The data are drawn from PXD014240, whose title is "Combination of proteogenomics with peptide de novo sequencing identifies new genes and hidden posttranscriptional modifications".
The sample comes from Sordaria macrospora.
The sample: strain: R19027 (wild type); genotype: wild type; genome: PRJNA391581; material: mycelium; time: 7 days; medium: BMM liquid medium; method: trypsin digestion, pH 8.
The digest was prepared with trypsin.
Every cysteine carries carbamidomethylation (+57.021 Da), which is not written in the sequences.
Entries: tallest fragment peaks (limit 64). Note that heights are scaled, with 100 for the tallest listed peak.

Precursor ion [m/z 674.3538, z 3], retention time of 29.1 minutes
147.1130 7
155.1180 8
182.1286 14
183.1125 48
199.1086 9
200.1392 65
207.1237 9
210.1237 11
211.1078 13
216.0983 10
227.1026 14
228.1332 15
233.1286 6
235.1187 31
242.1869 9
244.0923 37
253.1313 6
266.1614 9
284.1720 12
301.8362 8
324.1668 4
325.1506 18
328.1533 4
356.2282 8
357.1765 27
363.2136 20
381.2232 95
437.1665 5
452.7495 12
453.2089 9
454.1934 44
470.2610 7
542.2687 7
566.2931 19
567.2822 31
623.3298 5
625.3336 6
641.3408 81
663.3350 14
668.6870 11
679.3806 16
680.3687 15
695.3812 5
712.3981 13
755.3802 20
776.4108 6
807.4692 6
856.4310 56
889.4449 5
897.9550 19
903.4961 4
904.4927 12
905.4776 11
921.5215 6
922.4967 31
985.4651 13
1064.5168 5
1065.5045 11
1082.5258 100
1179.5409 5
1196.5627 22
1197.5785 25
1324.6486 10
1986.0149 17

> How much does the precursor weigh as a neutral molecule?
2020.040 Da. Working: subtract the proton mass 1.00728 from the m/z, then multiply by 3.

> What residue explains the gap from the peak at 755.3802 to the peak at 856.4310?
Between the peaks lies a gap of 101.0508, matching threonine (T), for which the residue mass is 101.0477.

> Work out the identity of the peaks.
147.1130,y1
284.1720,y2
381.2232,y3
641.3408,y5
755.3802,y6
856.4310,y7
985.4651,y8
1082.5258,y9
1196.5627,y10
1324.6486,y11
228.1332,b2
470.2610,b8++
266.1614,y2-H2O
363.2136,y3-H2O
1064.5168,y9-H2O
1065.5045,y9-NH3
1179.5409,y10-NH3
210.1237,b2-H2O
211.1078,b2-NH3
324.1668,b3-H2O
325.1506,b3-NH3
453.2089,b4-H2O
454.1934,b4-NH3
566.2931,b5-H2O
567.2822,b5-NH3
679.3806,b6-H2O
680.3687,b6-NH3
807.4692,b7-H2O
921.5215,b8-H2O
922.4967,b8-NH3
625.3336,b11-NH3++
200.1392,a2
668.6870,prec-NH3+++
199.1086,internal-PE-CO
207.1237,internal-PH-CO
216.0983,internal-TN
227.1026,internal-PE
235.1187,internal-PH
242.1869,internal-LK
244.0923,internal-NE
356.2282,internal-LKN
357.1765,internal-NEL

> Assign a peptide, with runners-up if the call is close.
1. QVNELLKNPETNPYPHK | 0.99

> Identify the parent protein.
lysine--tRNA ligase (SMACR_01083, A0A8S8ZWU0), residues 85 to 101.

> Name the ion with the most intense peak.
The signal at m/z 1082.5258 corresponds to y9, namely the last 9 residues (PETNPYPHK), charge 1+.

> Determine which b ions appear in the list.
b2 and b8.